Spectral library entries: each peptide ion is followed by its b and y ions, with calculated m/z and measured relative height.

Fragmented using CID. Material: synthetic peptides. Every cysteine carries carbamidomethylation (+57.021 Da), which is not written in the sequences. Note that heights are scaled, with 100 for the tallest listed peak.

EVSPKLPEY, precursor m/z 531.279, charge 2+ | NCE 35
- 182.081 [72] <y1>
- 229.118 [15] <b2>
- 311.124 [5] <y2>
- 316.150 [9] <b3>
- 373.708 [66] <y6^2>
- 408.177 [100] <y3>
- 417.224 [49] <y7^2>
- 440.742 [3] <b8^2>
- 521.261 [12] <y4>
- 649.356 [6] <y5>
- 654.382 [14] <b6>
- 746.408 [48] <y6>
- 751.435 [2] <b7>
- 833.440 [72] <y7>
- 880.477 [26] <b8>

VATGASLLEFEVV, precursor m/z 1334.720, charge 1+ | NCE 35
- 713.419 [4] <b8>
- 735.392 [3] <y6>
- 842.462 [10] <b9>
- 848.476 [2] <y7>
- 989.530 [16] <b10>
- 1063.567 [1] <y10>
- 1118.573 [46] <b11>
- 1164.615 [3] <y11>
- 1217.641 [100] <b12>

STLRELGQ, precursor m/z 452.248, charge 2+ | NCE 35
- 147.076 [6] <y1>
- 189.087 [9] <b2>
- 204.098 [21] <y2>
- 317.182 [4] <y3>
- 358.208 [3] <y6^2>
- 379.214 [2] <b7^2>
- 408.732 [3] <y7^2>
- 446.225 [100] <y4>
- 458.272 [3] <b4>
- 587.315 [5] <b5>
- 602.326 [10] <y5>
- 700.399 [47] <b6>
- 715.410 [20] <y6>
- 757.420 [21] <b7>

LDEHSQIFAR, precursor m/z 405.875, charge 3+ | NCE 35
- 175.119 [25] <y1>
- 197.116 [6] <y3^2>
- 229.118 [16] <b2>
- 246.156 [12] <y2>
- 248.114 [11] <b4^2>
- 253.658 [5] <y4^2>
- 291.630 [2] <b5^2>
- 317.687 [2] <y5^2>
- 355.659 [16] <b6^2>
- 358.161 [2] <b3>
- 361.203 [9] <y6^2>
- 393.224 [60] <y3>
- 412.201 [1] <b7^2>
- 429.733 [11] <y7^2>
- 485.735 [45] <b8^2>
- 494.254 [83] <y8^2>
- 495.220 [11] <b4>
- 506.309 [20] <y4>
- 521.254 [96] <b9^2>
- 551.767 [100] <y9^2>
- 582.252 [1] <b5>
- 634.367 [1] <y5>
- 710.310 [12] <b6>
- 721.399 [3] <y6>
- 823.394 [3] <b7>

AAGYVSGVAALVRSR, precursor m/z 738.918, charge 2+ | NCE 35
- 262.151 [29] <y2>
- 363.166 [48] <b4>
- 386.743 [13] <y7^2>
- 418.252 [19] <y3>
- 436.277 [10] <y8^2>
- 462.235 [23] <b5>
- 464.788 [35] <y9^2>
- 508.304 [61] <y10^2>
- 517.320 [32] <y4>
- 549.267 [13] <b6>
- 557.838 [45] <y11^2>
- 606.288 [39] <b7>
- 608.346 [16] <b13^2>
- 630.405 [32] <y5>
- 639.370 [45] <y12^2>
- 651.862 [13] <b14^2>
- 667.881 [100] <y13^2>
- 701.442 [52] <y6>
- 703.399 [45] <y14^2>
- 705.357 [35] <b8>
- 772.479 [87] <y7>
- 776.394 [19] <b9>
- 847.431 [10] <b10>
- 871.547 [23] <y8>
- 928.569 [52] <y9>
- 960.515 [6] <b11>
- 1015.601 [100] <y10>
- 1059.583 [6] <b12>
- 1114.669 [35] <y11>
- 1215.684 [39] <b13>
- 1277.732 [3] <y12>
- 1302.716 [58] <b14>

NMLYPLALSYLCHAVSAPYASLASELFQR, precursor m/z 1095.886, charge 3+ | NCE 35
- 359.175 [7] <b3>
- 425.725 [1] <y7^2>
- 450.246 [2] <y3>
- 522.238 [6] <b4>
- 563.330 [5] <y4>
- 619.291 [1] <b5>
- 691.359 [11] <y12^2>
- 692.373 [6] <y5>
- 732.375 [2] <b6>
- 770.394 [2] <y14^2>
- 779.405 [12] <y6>
- 803.412 [2] <b7>
- 824.405 [3] <b14^2>
- 850.442 [14] <y7>
- 855.446 [3] <y16^2>
- 873.939 [7] <b15^2>
- 916.496 [3] <b8>
- 917.455 [2] <b16^2>
- 952.974 [6] <b17^2>
- 963.526 [6] <y8>
- 1001.500 [4] <b18^2>
- 1003.528 [3] <b9>
- 1050.558 [8] <y9>
- 1060.533 [2] <y19^2>
- 1083.031 [2] <b19^2>
- 1118.550 [2] <b20^2>
- 1121.595 [5] <y10>
- 1162.066 [2] <b21^2>
- 1166.591 [2] <b10>
- 1185.581 [8] <y21^2>
- 1218.608 [7] <b22^2>
- 1242.123 [8] <y22^2>
- 1254.127 [4] <b23^2>
- 1277.642 [5] <y23^2>
- 1279.676 [2] <b11>
- 1284.658 [4] <y11>
- 1297.643 [3] <b24^2>
- 1381.711 [25] <y12>
- 1382.710 [100] <y25^2>
- 1418.706 [9] <b26^2>
- 1439.706 [2] <b12>
- 1452.748 [3] <y13>
- 1464.242 [35] <y26^2>
- 1520.784 [14] <y27^2>
- 1539.780 [9] <y14>
- 1556.270 [1] <b28^2>
- 1576.765 [1] <b13>
- 1647.802 [1] <b14>
- 1746.871 [4] <b15>
- 1833.903 [2] <b16>
- 1904.940 [3] <b17>

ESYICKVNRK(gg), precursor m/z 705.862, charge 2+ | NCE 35
- 217.082 [1] <b2>
- 261.156 [6] <y1>
- 380.145 [14] <b3>
- 417.257 [12] <y2>
- 459.751 [32] <y6^2>
- 493.229 [5] <b4>
- 516.293 [29] <y7^2>
- 531.300 [68] <y3>
- 575.787 [11] <b9^2>
- 597.824 [45] <y8^2>
- 630.368 [71] <y4>
- 641.340 [58] <y9^2>
- 653.260 [6] <b5>
- 758.463 [51] <y5>
- 781.355 [3] <b6>
- 880.423 [17] <b7>
- 918.494 [100] <y6>
- 994.466 [3] <b8>
- 1031.578 [17] <y7>
- 1150.567 [9] <b9>
- 1194.641 [2] <y8>

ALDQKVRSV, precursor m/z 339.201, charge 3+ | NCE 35
- 185.128 [9] <b2>
- 300.155 [9] <b3>
- 358.724 [17] <y6^2>
- 416.238 [100] <y7^2>
- 460.288 [2] <y4>
- 472.780 [17] <y8^2>